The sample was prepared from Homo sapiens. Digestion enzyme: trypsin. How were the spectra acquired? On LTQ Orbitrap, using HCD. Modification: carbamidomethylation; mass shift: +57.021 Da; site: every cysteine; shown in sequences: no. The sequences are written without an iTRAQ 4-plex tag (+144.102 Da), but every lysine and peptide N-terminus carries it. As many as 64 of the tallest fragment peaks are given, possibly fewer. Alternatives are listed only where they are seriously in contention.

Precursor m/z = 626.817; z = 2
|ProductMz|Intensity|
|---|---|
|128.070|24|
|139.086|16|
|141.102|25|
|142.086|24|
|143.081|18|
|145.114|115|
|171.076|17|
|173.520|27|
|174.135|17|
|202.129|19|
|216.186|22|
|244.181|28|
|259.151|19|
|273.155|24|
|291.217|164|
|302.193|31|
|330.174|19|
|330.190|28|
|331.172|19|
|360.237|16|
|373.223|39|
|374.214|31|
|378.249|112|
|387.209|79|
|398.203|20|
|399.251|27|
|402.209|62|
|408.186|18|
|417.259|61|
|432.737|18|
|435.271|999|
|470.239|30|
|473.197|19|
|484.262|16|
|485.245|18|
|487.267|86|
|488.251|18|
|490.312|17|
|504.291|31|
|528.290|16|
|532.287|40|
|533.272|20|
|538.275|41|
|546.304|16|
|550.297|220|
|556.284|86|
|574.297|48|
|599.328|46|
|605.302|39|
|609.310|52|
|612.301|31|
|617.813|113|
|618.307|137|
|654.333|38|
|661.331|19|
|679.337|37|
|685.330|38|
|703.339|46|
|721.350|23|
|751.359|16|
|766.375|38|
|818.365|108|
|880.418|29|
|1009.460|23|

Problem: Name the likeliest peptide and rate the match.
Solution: VENSEN[Deamidated]GSK - 99%

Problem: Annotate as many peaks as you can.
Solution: a(1) = 216.186 | b(1) = 244.181 | y(1) = 291.217 | y(5)-H2O++ = 331.172 | y(2)-H2O = 360.237 | b(2) = 373.223 | y(2) = 378.249 | y(3)-H2O = 417.259 | y(3) = 435.271 | b(3)-NH3 = 470.239 | b(3) = 487.267 | y(4)-H2O = 532.287 | y(4)-NH3 = 533.272 | a(4) = 546.304 | y(4) = 550.297 | b(4)-H2O = 556.284 | b(4) = 574.297 | parent-H2O++ = 617.813 | parent-NH3++ = 618.307 | y(5)-H2O = 661.331 | y(5) = 679.337 | b(5)-H2O = 685.330 | b(5) = 703.339 | y(6) = 766.375 | b(6) = 818.365 | y(7) = 880.418 | y(8) = 1009.460